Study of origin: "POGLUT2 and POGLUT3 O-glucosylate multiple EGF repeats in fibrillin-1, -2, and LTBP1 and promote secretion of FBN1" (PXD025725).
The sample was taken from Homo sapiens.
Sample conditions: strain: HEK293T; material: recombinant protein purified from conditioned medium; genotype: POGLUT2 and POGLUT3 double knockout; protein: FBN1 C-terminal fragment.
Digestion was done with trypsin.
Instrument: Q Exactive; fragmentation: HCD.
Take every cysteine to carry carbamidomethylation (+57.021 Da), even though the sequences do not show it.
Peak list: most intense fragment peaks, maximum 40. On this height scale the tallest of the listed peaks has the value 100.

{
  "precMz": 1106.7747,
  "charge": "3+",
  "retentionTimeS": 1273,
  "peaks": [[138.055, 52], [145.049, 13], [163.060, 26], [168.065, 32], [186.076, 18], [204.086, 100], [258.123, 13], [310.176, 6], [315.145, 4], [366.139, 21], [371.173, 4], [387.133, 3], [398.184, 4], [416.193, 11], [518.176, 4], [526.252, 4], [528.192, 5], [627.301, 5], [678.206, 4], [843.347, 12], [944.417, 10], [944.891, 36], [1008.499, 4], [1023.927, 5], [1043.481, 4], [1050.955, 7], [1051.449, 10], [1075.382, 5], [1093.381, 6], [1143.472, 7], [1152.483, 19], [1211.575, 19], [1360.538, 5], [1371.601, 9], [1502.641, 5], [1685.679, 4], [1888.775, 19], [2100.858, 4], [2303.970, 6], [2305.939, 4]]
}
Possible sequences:
#1 AWGTPCEMCPAVN[Glycan:HexNAc2Hex5]TSEYK isolated at M+1, 90%
Chemical formula: C135H209N25O65S3
Matched intensity: 70%
Bonds covered: 8 of 17
Protein: Fibrillin-1 (FBN1, P35555)
Residues: 1569-1586
Species: Homo sapiens
Order taken from the database: A1-W2, P5-C9, P10-V12, S15-E16, Y17-K18
Matched peaks: 138.055 is HexNAc fragment, 168.065 is HexNAc-2H2O, 186.076 is HexNAc-H2O, 204.086 is HexNAc, 258.123 is b2, 310.176 is y2, 315.145 is b3, 366.139 is HexHexNAc, 371.173 is y6++, 387.133 is int PCE, 398.184 is b4-H2O, 416.193 is b4, 518.176 is int PCEM, 526.252 is y4, 528.192 is Hex2HexNAc, 627.301 is y5, 678.206 is int PCEMC, 843.347 is y14++, 1008.499 is y9, 1050.955 is Y0++, 1051.449 is Y0++ isotope, 1075.382 is b9-H2O, 1093.381 is b9, 1152.483 is Y1++, 1360.538 is b12, 1685.679 is y14, 2100.858 is Y0, 2303.970 is Y1